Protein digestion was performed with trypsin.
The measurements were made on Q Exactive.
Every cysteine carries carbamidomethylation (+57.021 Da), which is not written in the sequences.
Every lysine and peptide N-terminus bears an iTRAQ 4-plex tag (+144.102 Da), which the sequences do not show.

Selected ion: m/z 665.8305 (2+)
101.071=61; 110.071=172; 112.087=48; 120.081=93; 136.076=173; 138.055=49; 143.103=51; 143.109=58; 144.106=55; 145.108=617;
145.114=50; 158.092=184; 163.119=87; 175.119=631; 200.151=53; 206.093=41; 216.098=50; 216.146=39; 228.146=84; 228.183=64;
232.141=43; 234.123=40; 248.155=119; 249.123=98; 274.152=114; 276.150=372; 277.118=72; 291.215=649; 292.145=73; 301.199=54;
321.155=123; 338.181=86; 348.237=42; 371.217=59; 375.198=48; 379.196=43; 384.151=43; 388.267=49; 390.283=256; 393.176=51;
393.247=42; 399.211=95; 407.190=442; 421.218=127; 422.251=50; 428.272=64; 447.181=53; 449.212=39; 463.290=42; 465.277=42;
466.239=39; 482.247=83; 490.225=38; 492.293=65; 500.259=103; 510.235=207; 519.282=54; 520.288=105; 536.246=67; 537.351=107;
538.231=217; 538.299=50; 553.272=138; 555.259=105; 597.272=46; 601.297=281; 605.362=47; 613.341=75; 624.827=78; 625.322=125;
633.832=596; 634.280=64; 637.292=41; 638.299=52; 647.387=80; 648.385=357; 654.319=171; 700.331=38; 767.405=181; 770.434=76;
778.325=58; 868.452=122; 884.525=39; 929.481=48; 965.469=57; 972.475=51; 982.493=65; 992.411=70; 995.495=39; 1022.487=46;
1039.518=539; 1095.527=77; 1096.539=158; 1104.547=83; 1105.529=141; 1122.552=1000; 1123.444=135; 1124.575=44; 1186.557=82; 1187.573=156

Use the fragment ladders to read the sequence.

The precursor at m/z 665.8305 with charge 2+ has a neutral mass of 1329.646 Da.

Take water plus a proton (19.018) as the start and read the y series from the C-terminus:
y1 175.119: +156.101 = R
y2 338.181: +163.062 = Y
y3 466.239: +128.058 = Q
y4 553.272: +87.033 = S
y5 654.319: +101.047 = T
y6 767.405: +113.086 = L/I
y7 868.452: +101.047 = T
y8 982.493: +114.041 = N
y9 1039.518: +57.025 = G
Mass difference, last y ion to MH+: 291.14 = M(+15.99) with the terminal +144.10

The spectrum is assigned to M[+15.9949]GNTLTSQYR, calculated mass 1329.647 Da. The ladders do not distinguish L from I.

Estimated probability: 0.99
Explained peaks: imm(Q) at 101.071 | imm(R-NH3) at 112.087 | imm(Y) at 136.076 | cleaved tag at 145.108 | y1-NH3 at 158.092 | y1 at 175.119 | b1 at 292.145 | y2-NH3 at 321.155 | y2 at 338.181 | y6-H2O(2+) at 375.198 | b3-CH4SO at 399.211 | y3-NH3 at 449.212 | y3 at 466.239 | b4-CH4SO at 500.259 | y4-NH3 at 536.246 | y4 at 553.272 | b5-CH4SO at 613.341 | parent-CH4SO(2+) at 633.832 | y5-NH3 at 637.292 | y5 at 654.319 | y6 at 767.405 | y7 at 868.452 | b8-CH4SO at 929.481 | y8-NH3 at 965.469 | y8 at 982.493 | y9-NH3 at 1022.487 | y9 at 1039.518